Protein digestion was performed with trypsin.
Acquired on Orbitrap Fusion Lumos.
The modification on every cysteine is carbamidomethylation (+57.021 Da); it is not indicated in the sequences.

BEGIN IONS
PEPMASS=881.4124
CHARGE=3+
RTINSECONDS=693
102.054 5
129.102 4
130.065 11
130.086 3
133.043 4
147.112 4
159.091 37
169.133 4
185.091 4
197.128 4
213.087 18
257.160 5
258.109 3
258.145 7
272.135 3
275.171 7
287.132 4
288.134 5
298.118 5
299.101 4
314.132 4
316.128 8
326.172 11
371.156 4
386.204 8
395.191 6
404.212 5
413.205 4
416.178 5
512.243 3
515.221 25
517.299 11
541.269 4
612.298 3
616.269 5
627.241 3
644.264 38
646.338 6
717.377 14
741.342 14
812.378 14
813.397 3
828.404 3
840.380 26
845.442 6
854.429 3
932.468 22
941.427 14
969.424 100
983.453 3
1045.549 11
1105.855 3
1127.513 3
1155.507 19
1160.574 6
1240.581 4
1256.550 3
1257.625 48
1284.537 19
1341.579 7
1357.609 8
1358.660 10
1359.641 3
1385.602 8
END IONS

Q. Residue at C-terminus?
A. Residue: lysine (K).

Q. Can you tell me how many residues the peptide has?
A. The peptide has 22 residues.

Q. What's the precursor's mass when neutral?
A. The m/z less the proton mass (1.00728), all multiplied by 3, is 2641.215 Da.

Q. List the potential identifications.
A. RDQDEPVEWETPDLSQAEIEQK, 99%

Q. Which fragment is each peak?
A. 147.112 y1 | 275.171 y2 | 404.212 y3 | 517.299 y4 | 646.338 y5 | 717.377 y6 | 845.442 y7 | 932.468 y8 | 1045.549 y9 | 1160.574 y10 | 1257.625 y11 | 1358.660 y12 | 272.135 b2 | 515.221 b4 | 258.109 b4(2+) | 644.264 b5 | 371.156 b6(2+) | 840.380 b7 | 969.424 b8 | 1155.507 b9 | 1284.537 b10 | 1385.602 b11 | 129.102 y1-18 | 130.086 y1-17 | 257.160 y2-18 | 258.145 y2-17 | 386.204 y3-18 | 828.404 y7-17 | 1240.581 y11-17 | 627.241 b5-17 | 616.269 a5 | 941.427 a8 | 1127.513 a9 | 1256.550 a10 | 169.133 PV-28 internal | 185.091 PD-28 internal | 197.128 PV internal | 213.087 PD internal | 287.132 SQA internal | 288.134 EW-28 internal | 298.118 EW-18 internal | 314.132 TPD internal | 316.128 EW internal | 326.172 EPV internal | 416.178 SQAE internal | 612.298 PDLSQA internal | 102.054 Imm-E | 159.091 Imm-W

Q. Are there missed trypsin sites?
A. The enzyme failed to cut after R1, giving a count of 1.

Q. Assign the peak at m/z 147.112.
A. Identity of m/z 147.112: y1 - the last residue (K), charge 1+.

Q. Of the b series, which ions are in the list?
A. b2, b4, b5, b6, b7, b8, b9, b10 and b11.